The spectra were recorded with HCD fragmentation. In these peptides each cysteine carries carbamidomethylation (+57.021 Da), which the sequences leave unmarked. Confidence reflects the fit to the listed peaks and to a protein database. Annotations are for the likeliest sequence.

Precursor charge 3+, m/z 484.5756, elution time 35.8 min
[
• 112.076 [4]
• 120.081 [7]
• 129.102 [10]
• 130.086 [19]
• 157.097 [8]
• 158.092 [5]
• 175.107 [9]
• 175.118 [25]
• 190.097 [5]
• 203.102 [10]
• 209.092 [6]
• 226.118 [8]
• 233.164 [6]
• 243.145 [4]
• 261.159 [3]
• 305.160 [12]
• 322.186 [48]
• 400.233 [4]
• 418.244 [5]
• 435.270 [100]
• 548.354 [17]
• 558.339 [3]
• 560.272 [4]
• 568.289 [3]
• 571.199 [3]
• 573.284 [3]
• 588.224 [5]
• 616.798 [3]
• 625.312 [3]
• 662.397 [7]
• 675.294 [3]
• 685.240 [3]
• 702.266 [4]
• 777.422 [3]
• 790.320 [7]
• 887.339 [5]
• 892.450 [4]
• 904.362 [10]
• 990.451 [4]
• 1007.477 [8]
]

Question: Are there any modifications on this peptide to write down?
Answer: No reportable modification.

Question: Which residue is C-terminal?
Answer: Arginine (R).

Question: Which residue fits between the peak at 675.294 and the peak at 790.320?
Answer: A difference of 115.026 is observed; it matches aspartate (D), residue mass 115.027.

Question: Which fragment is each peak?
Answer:
175.118  y1+
322.186  y2+
435.270  y3+
548.354  y4+
662.397  y5+
777.422  y6+
892.450  y7+
1007.477  y8+
568.289  y9++
625.312  y10++
203.102  b2+
560.272  b5+
675.294  b6+
790.320  b7+
904.362  b8+
158.092  y1-NH3+
305.160  y2-NH3+
418.244  y3-NH3+
990.451  y8-NH3+
616.798  y10-NH3++
887.339  b8-NH3+
175.107  a2+
233.164  int(LF-CO)
243.145  int(NK)
261.159  int(LF)
120.081  F immonium

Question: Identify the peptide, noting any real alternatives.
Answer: {"TTNKDDDNILFR": "99%"}

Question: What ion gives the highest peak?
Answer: The peak at m/z 435.270 is assigned to y3+, which represents the last 3 residues (LFR), charge 1+.

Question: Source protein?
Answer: Interleukin-6 receptor subunit alpha (IL6R, P08887), residues 335 to 346.

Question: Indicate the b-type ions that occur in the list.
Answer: b2, b5, b6, b7 and b8.

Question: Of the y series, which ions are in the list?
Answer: y1, y2, y3, y4, y5, y6, y7, y8, y9 and y10.